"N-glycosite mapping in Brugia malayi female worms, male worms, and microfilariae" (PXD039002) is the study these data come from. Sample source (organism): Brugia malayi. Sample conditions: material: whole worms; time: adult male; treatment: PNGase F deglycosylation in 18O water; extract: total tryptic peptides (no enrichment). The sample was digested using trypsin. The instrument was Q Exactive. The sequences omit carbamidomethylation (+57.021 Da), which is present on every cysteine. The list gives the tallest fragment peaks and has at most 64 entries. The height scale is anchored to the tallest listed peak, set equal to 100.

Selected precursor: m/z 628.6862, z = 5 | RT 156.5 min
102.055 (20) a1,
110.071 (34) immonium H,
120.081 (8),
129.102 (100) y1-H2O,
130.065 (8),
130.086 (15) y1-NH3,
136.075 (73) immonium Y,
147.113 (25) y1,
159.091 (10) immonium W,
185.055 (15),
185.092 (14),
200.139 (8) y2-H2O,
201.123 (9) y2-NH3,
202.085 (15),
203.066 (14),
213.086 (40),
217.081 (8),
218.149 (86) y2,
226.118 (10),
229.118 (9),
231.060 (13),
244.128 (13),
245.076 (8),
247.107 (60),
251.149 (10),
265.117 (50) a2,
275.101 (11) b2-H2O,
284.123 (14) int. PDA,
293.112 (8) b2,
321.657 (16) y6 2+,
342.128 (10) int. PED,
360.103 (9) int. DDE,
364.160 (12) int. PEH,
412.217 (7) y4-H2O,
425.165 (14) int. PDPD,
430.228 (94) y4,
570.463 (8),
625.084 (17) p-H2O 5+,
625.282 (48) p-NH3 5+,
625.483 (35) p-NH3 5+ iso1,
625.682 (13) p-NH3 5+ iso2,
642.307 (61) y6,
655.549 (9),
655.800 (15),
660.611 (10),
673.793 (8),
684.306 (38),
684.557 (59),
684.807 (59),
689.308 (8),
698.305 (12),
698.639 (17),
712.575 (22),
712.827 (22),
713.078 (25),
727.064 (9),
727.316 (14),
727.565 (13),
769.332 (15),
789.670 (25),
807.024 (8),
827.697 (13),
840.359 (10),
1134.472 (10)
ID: EYIDDEDDKKPEDWDKPEHIPDPDAK, 60%